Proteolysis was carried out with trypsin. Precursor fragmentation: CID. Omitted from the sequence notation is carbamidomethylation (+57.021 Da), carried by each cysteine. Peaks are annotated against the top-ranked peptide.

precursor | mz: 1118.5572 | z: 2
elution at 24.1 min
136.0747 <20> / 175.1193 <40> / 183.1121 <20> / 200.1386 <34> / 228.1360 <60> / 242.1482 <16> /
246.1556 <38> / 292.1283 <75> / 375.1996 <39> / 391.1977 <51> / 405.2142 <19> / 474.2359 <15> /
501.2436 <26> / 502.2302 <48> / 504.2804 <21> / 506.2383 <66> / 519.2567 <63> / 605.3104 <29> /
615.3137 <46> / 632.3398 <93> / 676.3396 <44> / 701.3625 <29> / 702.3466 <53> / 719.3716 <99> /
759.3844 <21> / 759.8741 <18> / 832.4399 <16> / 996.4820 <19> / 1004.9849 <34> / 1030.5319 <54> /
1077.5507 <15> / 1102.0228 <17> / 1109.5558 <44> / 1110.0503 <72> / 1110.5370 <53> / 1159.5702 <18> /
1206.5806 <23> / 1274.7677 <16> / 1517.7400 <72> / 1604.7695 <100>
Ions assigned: 1604.7695: y15, 719.3716: b6, 632.3398: b5, 292.1283: int. YQ, 1110.0503: precursor-17^2, 1517.7400: y14, 506.2383: y4, 519.2567: b4, 228.1360: b2, 1030.5319: y10, 702.3466: b6-17, 391.1977: b3, 502.2302: b4-17, 615.3137: b5-17, 1109.5558: precursor-18^2, 676.3396: y6, 175.1193: y1, 375.1996: y3, 246.1556: y2, 200.1386: a2, 1004.9849: y18^2, 701.3625: b6-18, 605.3104: y5, 501.2436: b4-18, 1206.5806: b10, 759.3844: y14^2, 504.2804: int. VYQI, 136.0747: imm Y, 996.4820: y18-17^2, 405.2142: int. YQI, 1159.5702: y11, 832.4399: y8, 242.1482: int. QI, 1077.5507: b9
Candidates, best first:
  QVYQISPFNEPTGVAVMEAR: 0.99
Formula: C99H154N26O31S; Theoretical neutral mass: 2235.0994 Da; Explained intensity: 92%; Bonds covered: 14 of 19; Stretches of unproven order: Q1-V2, P7-N9, P11-T12, G13-V14